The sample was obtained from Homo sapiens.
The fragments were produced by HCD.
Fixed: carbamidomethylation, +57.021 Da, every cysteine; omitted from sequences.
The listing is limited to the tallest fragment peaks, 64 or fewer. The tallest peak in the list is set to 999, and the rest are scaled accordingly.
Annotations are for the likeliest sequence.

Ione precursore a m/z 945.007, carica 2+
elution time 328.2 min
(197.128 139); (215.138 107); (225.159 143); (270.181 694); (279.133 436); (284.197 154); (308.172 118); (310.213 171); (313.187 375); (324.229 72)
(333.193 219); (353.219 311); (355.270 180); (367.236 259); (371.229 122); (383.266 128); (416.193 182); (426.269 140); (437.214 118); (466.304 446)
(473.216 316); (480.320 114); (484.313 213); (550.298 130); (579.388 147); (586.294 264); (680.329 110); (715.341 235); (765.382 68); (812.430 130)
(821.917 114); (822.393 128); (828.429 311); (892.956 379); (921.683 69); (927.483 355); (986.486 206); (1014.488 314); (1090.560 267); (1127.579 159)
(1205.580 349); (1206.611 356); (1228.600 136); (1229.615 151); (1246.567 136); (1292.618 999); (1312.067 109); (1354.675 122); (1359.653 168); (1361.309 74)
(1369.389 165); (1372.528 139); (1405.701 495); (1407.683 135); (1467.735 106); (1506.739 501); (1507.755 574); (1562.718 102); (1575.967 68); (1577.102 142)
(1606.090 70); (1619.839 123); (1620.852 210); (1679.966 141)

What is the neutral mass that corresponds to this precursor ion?
With 1.00728 as the proton mass, (m/z − 1.00728) × 2 = 1887.999 Da.

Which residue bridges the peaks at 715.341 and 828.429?
The difference is 113.088, which corresponds to leucine or isoleucine (L/I), residue mass 113.084.

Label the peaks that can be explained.
  279.133 y2 +PY
  416.193 y3 +H
  473.216 y4 +G
  586.294 y5 +L
  715.341 y6 +E
  828.429 y7 +L
  927.483 y8 +V
  1090.560 y9 +Y
  1205.580 y10 +D
  1292.618 y11 +S
  1405.701 y12 +L
  1506.739 y13 +T
  1619.839 y14 +L
  270.181 b3 +VGI
  383.266 b4 +L
  484.313 b5 +T
  466.304 b5-H2O
  579.388 b6-H2O
  355.270 a4
  197.128 int. LT-H2O
  215.138 int. LT
  284.197 int. GIL
  308.172 int. LGH
  437.214 int. ELGH
  1507.755 y13 isotope
  1620.852 y14 isotope

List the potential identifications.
{"VGILTLSDYVLELGHPY": 0.99}

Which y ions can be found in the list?
y2, y3, y4, y5, y6, y7, y8, y9, y10, y11, y12, y13 and y14.

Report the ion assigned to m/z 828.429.
The ion observed at m/z 828.429 is y7. It represents the last 7 residues (LELGHPY), charge 1+.

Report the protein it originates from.
THO complex subunit 5 (THOC5, Q13769), residues 425 to 441.